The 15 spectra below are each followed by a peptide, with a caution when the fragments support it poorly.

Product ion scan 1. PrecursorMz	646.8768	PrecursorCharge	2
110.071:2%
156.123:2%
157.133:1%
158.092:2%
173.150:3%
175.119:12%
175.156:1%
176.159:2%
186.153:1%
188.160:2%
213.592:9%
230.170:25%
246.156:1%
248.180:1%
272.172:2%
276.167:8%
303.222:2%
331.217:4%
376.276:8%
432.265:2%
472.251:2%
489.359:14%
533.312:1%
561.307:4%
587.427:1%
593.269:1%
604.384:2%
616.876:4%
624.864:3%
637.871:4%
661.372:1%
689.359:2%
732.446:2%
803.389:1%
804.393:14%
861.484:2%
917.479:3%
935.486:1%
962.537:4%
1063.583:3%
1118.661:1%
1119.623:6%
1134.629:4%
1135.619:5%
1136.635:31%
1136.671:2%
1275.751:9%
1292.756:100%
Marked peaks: 376.276 y1, 489.359 y2, 604.384 y3, 732.446 y4, 861.484 y5, 962.537 y6, 331.217 b1, 432.265 b2, 561.307 b3, 689.359 b4, 804.393 b5, 917.479 b6, 303.222 a1, 533.312 a3, 661.372 a4, 637.871 prec-18(2+), 230.170 cleaved tag
Match: (tmt)-TTEQDLK(tmt) 0.99
Mods: a TMT 6/10/11-plex tag on the N-terminus and a TMT 6/10/11-plex tag on K7 | Mass error: +0.1 ppm

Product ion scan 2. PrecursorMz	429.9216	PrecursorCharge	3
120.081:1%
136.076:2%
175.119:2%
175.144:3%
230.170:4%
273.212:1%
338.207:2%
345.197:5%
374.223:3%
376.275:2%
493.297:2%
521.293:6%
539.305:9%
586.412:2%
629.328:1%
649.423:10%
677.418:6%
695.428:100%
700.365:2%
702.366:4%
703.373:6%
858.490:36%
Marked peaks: 376.275 y1, 586.412 y3, 230.170 cleaved tag
Match: (tmt)-SQC(cam)PPIK(tmt) 0.90
Mods: a TMT 6/10/11-plex tag on the N-terminus, carbamidomethylation on C3 and a TMT 6/10/11-plex tag on K7 | Mass error: +0.6 ppm

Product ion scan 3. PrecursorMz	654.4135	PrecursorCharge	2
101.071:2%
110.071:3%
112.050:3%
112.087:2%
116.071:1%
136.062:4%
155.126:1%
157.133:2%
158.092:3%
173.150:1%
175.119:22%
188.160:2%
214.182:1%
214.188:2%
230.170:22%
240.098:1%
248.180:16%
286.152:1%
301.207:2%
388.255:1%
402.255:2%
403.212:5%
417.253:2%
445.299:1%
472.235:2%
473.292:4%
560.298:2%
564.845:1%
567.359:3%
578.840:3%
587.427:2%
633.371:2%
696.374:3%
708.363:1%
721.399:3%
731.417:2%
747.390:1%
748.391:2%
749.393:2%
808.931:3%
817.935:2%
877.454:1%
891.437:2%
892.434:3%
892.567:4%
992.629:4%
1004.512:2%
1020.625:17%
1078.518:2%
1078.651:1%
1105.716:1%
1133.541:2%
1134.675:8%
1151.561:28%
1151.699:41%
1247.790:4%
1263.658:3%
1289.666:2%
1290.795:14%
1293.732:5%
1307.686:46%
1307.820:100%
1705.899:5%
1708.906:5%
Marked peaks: 175.119 y1, 721.399 y6, 587.427 b1, 892.567 b4, 1020.625 b5, 567.359 b6(2+), 158.092 y1-17, 992.629 a5, 1307.820 prec, 101.071 imm(Q), 112.087 imm(R-17), 230.170 cleaved tag
Match: (tmt)-K(tmt)AYAQIR 0.85
Mods: a TMT 6/10/11-plex tag on the N-terminus and a TMT 6/10/11-plex tag on K1 | Mass error: -0.2 ppm

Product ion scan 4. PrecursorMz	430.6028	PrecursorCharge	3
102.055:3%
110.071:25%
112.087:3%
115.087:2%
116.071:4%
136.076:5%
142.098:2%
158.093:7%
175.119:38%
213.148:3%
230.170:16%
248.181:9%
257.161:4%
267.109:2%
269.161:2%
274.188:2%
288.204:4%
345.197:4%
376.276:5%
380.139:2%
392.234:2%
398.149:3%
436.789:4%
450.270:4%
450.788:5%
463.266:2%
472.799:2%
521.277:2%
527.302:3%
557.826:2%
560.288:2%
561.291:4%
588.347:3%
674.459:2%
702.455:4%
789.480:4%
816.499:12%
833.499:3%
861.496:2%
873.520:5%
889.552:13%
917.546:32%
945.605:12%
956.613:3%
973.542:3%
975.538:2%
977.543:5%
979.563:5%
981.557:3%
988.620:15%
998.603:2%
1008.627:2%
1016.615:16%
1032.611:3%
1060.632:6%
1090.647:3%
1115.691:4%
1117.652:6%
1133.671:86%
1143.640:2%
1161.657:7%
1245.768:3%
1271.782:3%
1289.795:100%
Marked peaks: 175.119 y1, 274.188 y2, 588.347 y5, 945.605 y6, 345.197 b1, 702.455 b2, 816.499 b3, 917.546 b4, 1016.615 b5, 1115.691 b6, 158.093 y1-17, 257.161 y2-17, 450.270 b4-18(2+), 998.603 b5-18, 674.459 a2, 889.552 a4, 988.620 a5, 1289.795 prec, 112.087 imm(R-17), 230.170 cleaved tag
Match: (tmt)-DK(tmt)NTVVR 0.99
Mods: a TMT 6/10/11-plex tag on the N-terminus and a TMT 6/10/11-plex tag on K2 | Mass error: -0.2 ppm

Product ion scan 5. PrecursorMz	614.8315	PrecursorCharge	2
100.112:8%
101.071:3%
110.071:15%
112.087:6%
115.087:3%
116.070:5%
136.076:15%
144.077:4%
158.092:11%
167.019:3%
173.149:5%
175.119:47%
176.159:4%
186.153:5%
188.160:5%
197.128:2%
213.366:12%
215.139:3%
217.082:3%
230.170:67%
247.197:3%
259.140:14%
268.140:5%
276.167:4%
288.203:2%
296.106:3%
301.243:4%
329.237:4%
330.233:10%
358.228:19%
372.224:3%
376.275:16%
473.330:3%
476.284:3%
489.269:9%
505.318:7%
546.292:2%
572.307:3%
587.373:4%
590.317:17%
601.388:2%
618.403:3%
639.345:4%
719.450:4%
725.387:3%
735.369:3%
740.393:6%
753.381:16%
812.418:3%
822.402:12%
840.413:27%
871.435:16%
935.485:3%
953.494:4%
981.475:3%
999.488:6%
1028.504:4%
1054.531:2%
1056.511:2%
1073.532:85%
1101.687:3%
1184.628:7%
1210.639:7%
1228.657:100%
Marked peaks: 175.119 y1, 276.167 y2, 476.284 y4, 639.345 y5, 740.393 y6, 871.435 y7, 358.228 b1, 489.269 b2, 590.317 b3, 753.381 b4, 840.413 b5, 953.494 b6, 158.092 y1-17, 259.140 y2-17, 372.224 y3-17, 572.307 b3-18, 735.369 b4-18, 822.402 b5-18, 935.485 b6-18, 330.233 a1, 725.387 a4, 812.418 a5, 1228.657 prec, 101.071 imm(Q), 112.087 imm(R-17), 136.076 imm(Y), 230.170 cleaved tag
Match: (tmt)-QMTYSLTR 0.99
Mods: a TMT 6/10/11-plex tag on the N-terminus | Mass error: -0.0 ppm

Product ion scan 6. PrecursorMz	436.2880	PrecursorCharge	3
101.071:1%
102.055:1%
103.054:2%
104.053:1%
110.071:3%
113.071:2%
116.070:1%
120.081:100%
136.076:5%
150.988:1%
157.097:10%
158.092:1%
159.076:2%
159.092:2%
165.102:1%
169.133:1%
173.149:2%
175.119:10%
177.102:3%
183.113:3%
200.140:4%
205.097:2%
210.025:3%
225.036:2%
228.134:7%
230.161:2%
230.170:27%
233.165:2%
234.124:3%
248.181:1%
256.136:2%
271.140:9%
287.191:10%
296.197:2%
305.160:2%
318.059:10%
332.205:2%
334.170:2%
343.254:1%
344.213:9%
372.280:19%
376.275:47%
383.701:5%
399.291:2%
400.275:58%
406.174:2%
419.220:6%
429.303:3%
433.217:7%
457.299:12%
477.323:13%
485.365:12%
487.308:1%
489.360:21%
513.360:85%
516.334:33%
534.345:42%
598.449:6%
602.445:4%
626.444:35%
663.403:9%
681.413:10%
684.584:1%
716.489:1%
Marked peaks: 376.275 y1, 477.323 y2, 534.345 y3, 681.413 y4, 287.191 b1, 400.275 b2, 513.360 b3, 626.444 b4, 230.161 y2-18(2+), 516.334 y3-18, 663.403 y4-18, 332.205 y4-18(2+), 372.280 a2, 485.365 a3, 598.449 a4, 159.076 internal-GT, 177.102 internal-FG-28, 205.097 internal-FG, 120.081 imm(F), 230.170 cleaved tag
Match: (tmt)-GILLFGTK(tmt) 0.99
Mods: a TMT 6/10/11-plex tag on the N-terminus and a TMT 6/10/11-plex tag on K8 | Mass error: -0.3 ppm

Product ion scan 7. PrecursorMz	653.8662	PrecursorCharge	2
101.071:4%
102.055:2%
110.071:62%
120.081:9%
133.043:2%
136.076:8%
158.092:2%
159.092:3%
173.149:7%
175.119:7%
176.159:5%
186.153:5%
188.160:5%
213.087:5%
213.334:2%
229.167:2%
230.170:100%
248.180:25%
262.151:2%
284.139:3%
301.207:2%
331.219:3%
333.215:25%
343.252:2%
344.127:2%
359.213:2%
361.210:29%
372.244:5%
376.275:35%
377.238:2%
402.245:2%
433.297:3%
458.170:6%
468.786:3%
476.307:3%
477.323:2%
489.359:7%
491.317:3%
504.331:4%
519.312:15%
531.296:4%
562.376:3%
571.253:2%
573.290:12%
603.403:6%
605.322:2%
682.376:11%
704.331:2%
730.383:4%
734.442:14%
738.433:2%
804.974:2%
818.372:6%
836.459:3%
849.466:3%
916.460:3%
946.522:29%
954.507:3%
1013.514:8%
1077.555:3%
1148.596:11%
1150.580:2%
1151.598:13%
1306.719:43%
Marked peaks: 376.275 y1, 489.359 y2, 603.403 y3, 734.442 y4, 849.466 y5, 946.522 y6, 361.210 b1, 573.290 b3, 704.331 b4, 818.372 b5, 359.213 y4-17(2+), 333.215 a1, 1306.719 prec, 344.127 internal-PDM, 458.170 internal-PDMN, 571.253 internal-PDMNI, 230.170 cleaved tag
Match: (tmt)-MPDMNIK(tmt) 0.99
Mods: a TMT 6/10/11-plex tag on the N-terminus and a TMT 6/10/11-plex tag on K7 | Mass error: -0.9 ppm

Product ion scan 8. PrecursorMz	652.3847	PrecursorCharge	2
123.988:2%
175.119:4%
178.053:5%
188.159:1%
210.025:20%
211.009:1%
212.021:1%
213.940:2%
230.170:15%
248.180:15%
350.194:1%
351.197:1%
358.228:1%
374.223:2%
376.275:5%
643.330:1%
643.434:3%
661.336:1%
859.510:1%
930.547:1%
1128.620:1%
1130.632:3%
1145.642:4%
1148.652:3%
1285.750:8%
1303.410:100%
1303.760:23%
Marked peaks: 376.275 y1, 358.228 b2, 1303.760 prec, 230.170 cleaved tag
Match: (tmt)-GALEQEAK(tmt) 0.65; (tmt)-DQTSPAVK(tmt) 0.10

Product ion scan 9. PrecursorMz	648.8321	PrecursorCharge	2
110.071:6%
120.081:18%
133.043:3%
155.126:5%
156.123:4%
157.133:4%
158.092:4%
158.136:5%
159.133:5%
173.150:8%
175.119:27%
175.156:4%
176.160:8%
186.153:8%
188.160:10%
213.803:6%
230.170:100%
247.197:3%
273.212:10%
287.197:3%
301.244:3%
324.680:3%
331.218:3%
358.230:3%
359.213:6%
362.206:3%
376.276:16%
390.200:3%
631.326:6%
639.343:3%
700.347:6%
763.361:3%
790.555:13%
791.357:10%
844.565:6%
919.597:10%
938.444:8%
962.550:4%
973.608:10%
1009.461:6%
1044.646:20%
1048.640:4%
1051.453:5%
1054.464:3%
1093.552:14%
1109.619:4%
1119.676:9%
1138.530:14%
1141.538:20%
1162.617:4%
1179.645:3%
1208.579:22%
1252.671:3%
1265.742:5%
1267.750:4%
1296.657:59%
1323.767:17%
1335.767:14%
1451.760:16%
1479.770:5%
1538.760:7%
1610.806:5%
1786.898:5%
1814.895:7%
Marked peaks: 175.119 y1, 938.444 y8, 359.213 b1, 631.326 b4, 791.357 b5, 1009.461 b7, 158.092 y1-17, 763.361 y6-17, 331.218 a1, 1296.657 prec, 120.081 imm(F), 133.043 imm(C(cam)), 230.170 cleaved tag
Match: (tmt)-EASNC(cam)FAIR 0.90
Mods: a TMT 6/10/11-plex tag on the N-terminus and carbamidomethylation on C5 | Mass error: +0.1 ppm

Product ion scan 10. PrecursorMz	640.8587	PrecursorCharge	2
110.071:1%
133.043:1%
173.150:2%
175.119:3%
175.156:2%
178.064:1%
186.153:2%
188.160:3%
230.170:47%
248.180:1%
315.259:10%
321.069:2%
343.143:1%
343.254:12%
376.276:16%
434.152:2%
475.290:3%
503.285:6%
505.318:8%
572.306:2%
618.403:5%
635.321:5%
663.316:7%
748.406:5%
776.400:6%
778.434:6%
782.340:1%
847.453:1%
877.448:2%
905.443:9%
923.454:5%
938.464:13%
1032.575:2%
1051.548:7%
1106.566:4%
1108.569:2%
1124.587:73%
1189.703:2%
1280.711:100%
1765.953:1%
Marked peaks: 376.276 y1, 778.434 y5, 938.464 y6, 343.254 b1, 503.285 b2, 905.443 b6, 315.259 a1, 475.290 a2, 877.448 a6, 1280.711 prec, 133.043 imm(C(cam)), 230.170 cleaved tag
Match: (tmt)-IC(cam)TPM(ox)GK(tmt) 0.90
Mods: a TMT 6/10/11-plex tag on the N-terminus, carbamidomethylation on C2, oxidation on M5 and a TMT 6/10/11-plex tag on K7 | Mass error: -0.4 ppm

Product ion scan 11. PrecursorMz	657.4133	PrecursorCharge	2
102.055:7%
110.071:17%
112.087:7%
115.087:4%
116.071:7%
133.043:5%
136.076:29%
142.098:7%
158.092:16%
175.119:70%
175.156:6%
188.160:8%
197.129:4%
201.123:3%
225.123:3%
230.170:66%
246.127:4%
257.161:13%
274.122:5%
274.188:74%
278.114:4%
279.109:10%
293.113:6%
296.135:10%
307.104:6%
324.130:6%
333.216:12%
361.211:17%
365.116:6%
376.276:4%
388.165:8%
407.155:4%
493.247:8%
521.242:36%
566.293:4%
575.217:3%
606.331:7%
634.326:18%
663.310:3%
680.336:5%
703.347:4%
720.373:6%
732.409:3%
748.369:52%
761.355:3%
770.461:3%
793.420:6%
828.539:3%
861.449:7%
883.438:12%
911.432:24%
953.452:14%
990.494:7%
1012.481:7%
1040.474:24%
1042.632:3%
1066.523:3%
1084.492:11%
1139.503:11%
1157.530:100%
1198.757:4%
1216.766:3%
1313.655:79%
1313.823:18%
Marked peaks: 116.071 y1, 770.461 b5, 1198.757 b7, 1313.823 prec, 102.055 imm(E), 230.170 cleaved tag
Match: (tmt)-GQLLEAK(tmt)P 0.90
Mods: a TMT 6/10/11-plex tag on the N-terminus and a TMT 6/10/11-plex tag on K7 | Mass error: +0.0 ppm

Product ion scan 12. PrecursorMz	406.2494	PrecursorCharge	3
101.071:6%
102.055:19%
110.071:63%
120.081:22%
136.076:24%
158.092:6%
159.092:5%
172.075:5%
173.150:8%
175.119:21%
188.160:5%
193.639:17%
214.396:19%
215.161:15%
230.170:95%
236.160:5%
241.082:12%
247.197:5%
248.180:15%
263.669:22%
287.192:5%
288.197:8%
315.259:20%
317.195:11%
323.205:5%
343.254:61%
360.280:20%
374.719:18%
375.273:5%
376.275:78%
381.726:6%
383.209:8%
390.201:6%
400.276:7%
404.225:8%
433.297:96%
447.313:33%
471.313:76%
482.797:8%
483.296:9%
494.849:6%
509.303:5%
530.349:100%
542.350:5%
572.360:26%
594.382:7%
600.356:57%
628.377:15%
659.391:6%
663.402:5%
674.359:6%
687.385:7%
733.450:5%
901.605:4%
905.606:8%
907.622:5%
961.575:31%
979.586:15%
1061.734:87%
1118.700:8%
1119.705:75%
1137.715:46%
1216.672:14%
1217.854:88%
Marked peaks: 376.275 y1, 433.297 y2, 530.349 y3, 343.254 b1, 471.313 b2, 600.356 b3, 687.385 b4, 315.259 a1, 572.360 a3, 659.391 a4, 101.071 imm(Q), 102.055 imm(E), 230.170 cleaved tag
Match: (tmt)-IQESPGK(tmt) 0.99
Mods: a TMT 6/10/11-plex tag on the N-terminus and a TMT 6/10/11-plex tag on K7 | Mass error: +2.9 ppm

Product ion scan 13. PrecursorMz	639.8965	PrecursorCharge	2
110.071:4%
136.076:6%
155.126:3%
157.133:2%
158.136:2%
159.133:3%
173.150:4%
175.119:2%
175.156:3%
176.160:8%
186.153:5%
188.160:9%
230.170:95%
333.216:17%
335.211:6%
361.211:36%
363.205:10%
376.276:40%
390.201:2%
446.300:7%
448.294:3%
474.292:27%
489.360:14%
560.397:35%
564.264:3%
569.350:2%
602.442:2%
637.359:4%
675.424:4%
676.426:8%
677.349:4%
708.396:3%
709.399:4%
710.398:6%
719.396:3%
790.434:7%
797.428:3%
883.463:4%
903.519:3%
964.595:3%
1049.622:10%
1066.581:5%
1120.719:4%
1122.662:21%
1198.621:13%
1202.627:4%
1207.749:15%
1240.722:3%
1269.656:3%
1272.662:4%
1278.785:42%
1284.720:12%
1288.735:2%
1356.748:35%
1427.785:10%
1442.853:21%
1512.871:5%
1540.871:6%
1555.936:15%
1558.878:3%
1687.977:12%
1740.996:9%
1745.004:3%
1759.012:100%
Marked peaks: 376.276 y1, 489.360 y2, 602.442 y3, 390.201 b1, 564.264 b3, 677.349 b4, 790.434 b5, 903.519 b6, 1278.785 prec, 230.170 cleaved tag
Match: (tmt)-C(cam)SSILIK(tmt) 0.90
Mods: a TMT 6/10/11-plex tag on the N-terminus, carbamidomethylation on C1 and a TMT 6/10/11-plex tag on K7 | Mass error: +0.1 ppm

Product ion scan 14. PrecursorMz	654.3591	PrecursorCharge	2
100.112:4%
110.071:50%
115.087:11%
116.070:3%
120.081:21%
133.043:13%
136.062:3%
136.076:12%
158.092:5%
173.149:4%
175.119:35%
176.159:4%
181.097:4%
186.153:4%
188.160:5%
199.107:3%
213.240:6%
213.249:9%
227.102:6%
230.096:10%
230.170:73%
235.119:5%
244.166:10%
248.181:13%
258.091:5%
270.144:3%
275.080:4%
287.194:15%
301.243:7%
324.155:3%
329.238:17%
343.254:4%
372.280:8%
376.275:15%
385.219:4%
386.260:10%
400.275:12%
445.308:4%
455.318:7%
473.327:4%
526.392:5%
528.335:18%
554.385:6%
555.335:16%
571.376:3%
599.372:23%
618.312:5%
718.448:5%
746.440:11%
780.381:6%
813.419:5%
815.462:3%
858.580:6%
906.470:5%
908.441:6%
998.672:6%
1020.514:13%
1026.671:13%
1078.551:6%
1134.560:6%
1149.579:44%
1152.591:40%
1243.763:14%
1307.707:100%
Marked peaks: 175.119 y1, 780.381 y6, 908.441 y7, 287.194 b1, 400.275 b2, 528.335 b3, 599.372 b4, 746.440 b5, 906.470 b6, 1020.514 b7, 158.092 y1-17, 385.219 y3-17, 372.280 a2, 571.376 a4, 718.448 a5, 1307.707 prec, 120.081 imm(F), 133.043 imm(C(cam)), 230.170 cleaved tag
Match: (tmt)-GLQAFC(cam)NLR 0.99
Mods: a TMT 6/10/11-plex tag on the N-terminus and carbamidomethylation on C6 | Mass error: +1.3 ppm

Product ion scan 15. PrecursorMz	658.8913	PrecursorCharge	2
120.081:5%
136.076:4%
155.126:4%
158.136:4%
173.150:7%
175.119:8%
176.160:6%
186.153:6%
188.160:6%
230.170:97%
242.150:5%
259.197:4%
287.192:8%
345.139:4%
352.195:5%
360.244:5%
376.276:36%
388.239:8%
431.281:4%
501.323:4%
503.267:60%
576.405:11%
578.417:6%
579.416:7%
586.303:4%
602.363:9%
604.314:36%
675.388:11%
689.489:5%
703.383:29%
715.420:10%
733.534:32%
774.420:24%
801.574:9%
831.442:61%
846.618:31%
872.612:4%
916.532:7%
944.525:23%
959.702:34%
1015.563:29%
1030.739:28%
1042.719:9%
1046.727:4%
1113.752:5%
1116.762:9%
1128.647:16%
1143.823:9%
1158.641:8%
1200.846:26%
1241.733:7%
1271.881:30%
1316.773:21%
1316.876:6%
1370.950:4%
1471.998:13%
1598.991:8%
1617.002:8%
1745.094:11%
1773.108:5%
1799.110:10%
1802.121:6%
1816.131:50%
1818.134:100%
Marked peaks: 175.119 y1, 602.363 y5, 388.239 b2, 501.323 b3, 715.420 b5, 360.244 a2, 1316.773 prec, 230.170 cleaved tag
Match: (tmt)-SAIVDVLTNR 0.90
Mods: a TMT 6/10/11-plex tag on the N-terminus | Mass error: +1.4 ppm

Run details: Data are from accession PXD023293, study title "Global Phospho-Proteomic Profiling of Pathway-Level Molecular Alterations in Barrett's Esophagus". Organism of origin: Homo sapiens. The peptides come from proteins digested with trypsin. Mass spectrometer: Q Exactive HF-X. Note that fragments of known charge are reported as if singly charged.